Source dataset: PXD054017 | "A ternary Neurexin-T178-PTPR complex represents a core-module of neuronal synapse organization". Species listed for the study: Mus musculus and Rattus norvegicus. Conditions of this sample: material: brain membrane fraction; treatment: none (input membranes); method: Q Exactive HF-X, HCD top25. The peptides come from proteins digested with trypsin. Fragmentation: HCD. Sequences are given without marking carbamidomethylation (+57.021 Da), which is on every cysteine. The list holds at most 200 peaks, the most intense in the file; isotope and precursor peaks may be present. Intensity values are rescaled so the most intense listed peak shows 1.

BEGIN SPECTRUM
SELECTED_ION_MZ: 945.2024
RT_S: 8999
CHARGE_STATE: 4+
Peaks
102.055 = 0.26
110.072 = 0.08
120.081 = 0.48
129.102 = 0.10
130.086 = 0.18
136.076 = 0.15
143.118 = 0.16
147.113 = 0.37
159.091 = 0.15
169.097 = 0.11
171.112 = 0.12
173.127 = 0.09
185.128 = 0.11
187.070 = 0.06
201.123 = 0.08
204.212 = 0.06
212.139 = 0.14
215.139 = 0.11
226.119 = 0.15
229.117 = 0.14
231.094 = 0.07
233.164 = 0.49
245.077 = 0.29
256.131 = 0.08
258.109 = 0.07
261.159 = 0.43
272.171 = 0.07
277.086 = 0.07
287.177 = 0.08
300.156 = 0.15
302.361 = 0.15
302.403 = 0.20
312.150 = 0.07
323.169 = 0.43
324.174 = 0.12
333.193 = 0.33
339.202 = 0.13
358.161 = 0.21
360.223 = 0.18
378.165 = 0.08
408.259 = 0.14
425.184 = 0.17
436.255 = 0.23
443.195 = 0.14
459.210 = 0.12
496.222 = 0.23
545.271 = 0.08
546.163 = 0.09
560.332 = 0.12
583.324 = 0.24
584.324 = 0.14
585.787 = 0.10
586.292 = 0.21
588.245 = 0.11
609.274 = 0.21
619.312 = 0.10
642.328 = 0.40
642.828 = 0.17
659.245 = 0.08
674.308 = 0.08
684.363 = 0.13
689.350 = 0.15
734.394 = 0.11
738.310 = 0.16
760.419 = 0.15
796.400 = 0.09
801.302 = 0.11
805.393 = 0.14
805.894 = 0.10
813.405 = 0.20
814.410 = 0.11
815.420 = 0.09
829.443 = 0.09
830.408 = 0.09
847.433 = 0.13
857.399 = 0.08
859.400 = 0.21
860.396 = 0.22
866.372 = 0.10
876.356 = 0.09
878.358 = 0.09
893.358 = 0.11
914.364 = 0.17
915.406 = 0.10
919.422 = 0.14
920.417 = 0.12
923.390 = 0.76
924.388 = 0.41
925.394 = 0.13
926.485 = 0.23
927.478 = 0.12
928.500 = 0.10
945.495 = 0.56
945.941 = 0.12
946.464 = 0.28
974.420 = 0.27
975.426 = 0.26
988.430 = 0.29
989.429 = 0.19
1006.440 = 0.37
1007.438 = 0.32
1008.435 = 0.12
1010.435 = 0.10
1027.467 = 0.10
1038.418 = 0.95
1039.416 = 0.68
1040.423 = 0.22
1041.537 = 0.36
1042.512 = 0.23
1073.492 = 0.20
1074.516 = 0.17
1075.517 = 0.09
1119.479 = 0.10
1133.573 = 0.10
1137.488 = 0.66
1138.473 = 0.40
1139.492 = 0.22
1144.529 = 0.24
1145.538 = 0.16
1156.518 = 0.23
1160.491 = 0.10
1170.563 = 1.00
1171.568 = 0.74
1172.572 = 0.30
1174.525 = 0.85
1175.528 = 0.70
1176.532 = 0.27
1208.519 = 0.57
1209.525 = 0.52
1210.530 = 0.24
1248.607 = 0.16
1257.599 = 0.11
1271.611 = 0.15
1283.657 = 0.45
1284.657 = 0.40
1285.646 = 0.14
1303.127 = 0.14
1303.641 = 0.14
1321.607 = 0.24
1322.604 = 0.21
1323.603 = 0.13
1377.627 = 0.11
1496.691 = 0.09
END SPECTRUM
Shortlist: {"FILGEEDDSPAPPQLFTELDELLAVDGQEM[Oxidation]EWK": "99%"}
Modifications: oxidation on M30
Elemental formula: C169H253N37O59S
Calculated mass: 3776.7655 Da
Precursor error: +4.0 ppm
Share of listed intensity explained: 60%
Backbone bonds with an ion: 15 of 32
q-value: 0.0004
Order taken from the database: F1-I2, L3-E6, D7-S9, P10-A11, P12-Q14, L15-L22, M30-E31
Fragment assignments:
1038.418 → y8
1174.525 → b11
923.390 → y7
1175.528 → b11 M+1
1039.416 → y8 M+1
1137.488 → y9
1208.519 → y10
1209.525 → y10 M+1
233.164 → a2
120.081 → Imm-F
323.169 → internal-PPQ
261.159 → b2
924.388 → y7 M+1
1138.473 → y9 M+1
1006.440 → b9
147.113 → y1
333.193 → y2
1007.438 → b9 M+1
988.430 → b9-H2O
245.077 → internal-ED
1176.532 → b11 M+2
974.420 → y8-CH4SO
975.426 → y8-CH4SO M+1
102.055 → Imm-E
1321.607 → y11
1210.530 → y10 M+2
583.324 → internal-PPQLF
1144.529 → y10-CH4SO
1156.518 → b11-H2O
436.255 → internal-PPQL
1139.492 → y9 M+2
1040.423 → y8 M+2
860.396 → y7-CH4SO M+1
1322.604 → y11 M+1
859.400 → y7-CH4SO
609.274 → y4
358.161 → internal-ELD
1073.492 → y9-CH4SO
989.429 → b9-H2O M+1
130.086 → y1-NH3
1145.538 → y10-CH4SO M+1
143.118 → internal-LG-CO
738.310 → y5
159.091 → Imm-W
300.156 → internal-LGE
226.119 → internal-PQ
689.350 → b6
584.324 → internal-PPQLF M+1
229.117 → internal-LD
684.363 → internal-PPQLFT
1323.603 → y11 M+2
925.394 → y7 M+2
339.202 → internal-PQL
324.174 → internal-PPQ M+1
1008.435 → b9 M+2
459.210 → internal-TELD
171.112 → internal-LG
1257.599 → y11-CH4SO
169.097 → internal-PA
185.128 → internal-LA
866.372 → y6
129.102 → y1-H2O
1119.479 → y9-H2O
1496.691 → b14
378.165 → internal-FTE
201.123 → internal-LD-CO
256.131 → internal-SPA
545.271 → y4-CH4SO
674.308 → y5-CH4SO
277.086 → internal-EM[Oxidation]
258.109 → internal-QE
231.094 → internal-TE
187.070 → internal-GE